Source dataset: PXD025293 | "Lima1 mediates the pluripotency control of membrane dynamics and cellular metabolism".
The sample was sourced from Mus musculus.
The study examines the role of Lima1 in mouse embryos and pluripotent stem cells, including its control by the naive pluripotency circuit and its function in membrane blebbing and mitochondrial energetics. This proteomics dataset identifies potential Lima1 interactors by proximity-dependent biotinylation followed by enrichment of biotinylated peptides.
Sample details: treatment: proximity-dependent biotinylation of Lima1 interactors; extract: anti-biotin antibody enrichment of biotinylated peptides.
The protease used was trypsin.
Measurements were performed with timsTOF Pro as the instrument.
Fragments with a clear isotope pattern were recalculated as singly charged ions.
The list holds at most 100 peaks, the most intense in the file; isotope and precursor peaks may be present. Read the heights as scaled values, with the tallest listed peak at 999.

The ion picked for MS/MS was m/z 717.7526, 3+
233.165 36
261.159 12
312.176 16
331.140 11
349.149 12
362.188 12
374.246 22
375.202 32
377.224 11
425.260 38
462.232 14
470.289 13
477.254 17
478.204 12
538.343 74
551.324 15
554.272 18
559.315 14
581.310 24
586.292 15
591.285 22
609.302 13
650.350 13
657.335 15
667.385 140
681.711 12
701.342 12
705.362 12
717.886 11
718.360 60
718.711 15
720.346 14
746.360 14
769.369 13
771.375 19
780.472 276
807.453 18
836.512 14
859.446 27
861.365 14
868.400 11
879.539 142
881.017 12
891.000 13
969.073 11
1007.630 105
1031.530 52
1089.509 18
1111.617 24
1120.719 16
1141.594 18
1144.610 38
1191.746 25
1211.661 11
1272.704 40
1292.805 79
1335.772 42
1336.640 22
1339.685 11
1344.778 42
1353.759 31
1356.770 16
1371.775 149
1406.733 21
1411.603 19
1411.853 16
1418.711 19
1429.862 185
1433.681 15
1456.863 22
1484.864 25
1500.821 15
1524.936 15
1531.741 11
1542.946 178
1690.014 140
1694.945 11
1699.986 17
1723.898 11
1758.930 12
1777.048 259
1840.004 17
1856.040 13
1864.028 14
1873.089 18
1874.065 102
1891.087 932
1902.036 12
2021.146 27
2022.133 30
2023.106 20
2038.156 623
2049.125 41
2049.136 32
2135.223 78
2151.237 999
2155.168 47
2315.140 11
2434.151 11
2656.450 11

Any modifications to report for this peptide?
No.

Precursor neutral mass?
2150.236 Da, the result of (m/z minus 1.00728) times 3.

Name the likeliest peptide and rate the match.
IFNSFLHTALKVLEILHR
Probability: 99%
Lower-ranked matches: nothing close

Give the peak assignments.
2151.237 [precursor] | 1891.087 [y16] | 2038.156 [y17] | 780.472 [y6] | 1777.048 [y15] | 1429.862 [y12] | 1542.946 [y13] | 1371.775 [b12] | 879.539 [y7] | 1690.014 [y14] | 667.385 [y5] | 1007.630 [y8] | 1874.065 [y16-NH3] | 1292.805 [y11] | 538.343 [y4] | 1031.530 [b9] | 1272.704 [b11] | 1144.610 [b10] | 425.260 [y3] | 233.165 [a2] | 375.202 [b3] | 1353.759 [b12-H2O] | 2022.133 [y17-NH3 isotope] | 859.446 [b7] | 2021.146 [y17-NH3] | 1484.864 [b13] | 1191.746 [y10] | 581.310 [a5] | 591.285 [b5-H2O] | 1456.863 [a13] | 1873.089 [y16-H2O] | 807.453 [b14 2+] | 1411.853 [y12-H2O] | 1120.719 [y9] | 312.176 [y2] | 1524.936 [y13-H2O] | 836.512 [y14-H2O 2+] | 462.232 [b4] | 609.302 [b5] | 261.159 [b2] | 705.362 [b6-NH3] | 349.149 [internal FNS] | 331.140 [internal FNS-H2O]